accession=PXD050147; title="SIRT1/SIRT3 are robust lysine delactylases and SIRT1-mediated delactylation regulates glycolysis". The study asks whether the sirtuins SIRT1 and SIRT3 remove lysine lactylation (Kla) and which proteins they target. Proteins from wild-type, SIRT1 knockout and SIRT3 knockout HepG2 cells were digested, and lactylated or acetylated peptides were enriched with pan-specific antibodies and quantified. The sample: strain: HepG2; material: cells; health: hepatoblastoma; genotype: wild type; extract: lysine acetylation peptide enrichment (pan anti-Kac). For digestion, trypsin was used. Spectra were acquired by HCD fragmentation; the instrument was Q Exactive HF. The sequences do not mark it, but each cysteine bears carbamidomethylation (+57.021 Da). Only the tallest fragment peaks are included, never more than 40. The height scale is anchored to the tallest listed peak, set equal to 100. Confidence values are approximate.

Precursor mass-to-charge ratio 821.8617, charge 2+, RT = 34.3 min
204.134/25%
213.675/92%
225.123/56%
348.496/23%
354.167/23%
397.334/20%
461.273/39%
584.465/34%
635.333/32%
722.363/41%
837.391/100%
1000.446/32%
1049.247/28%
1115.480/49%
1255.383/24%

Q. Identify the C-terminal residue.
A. Lysine [K].

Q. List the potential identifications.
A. [-17.0265]-QIESSDYDSSSSK[+42.0106]GK (0.98)

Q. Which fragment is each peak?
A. 204.134 -> y2 | 461.273 -> y4 | 635.333 -> y6 | 722.363 -> y7 | 837.391 -> y8 | 1000.446 -> y9 | 1115.480 -> y10 | 225.123 -> b2 | 354.167 -> b3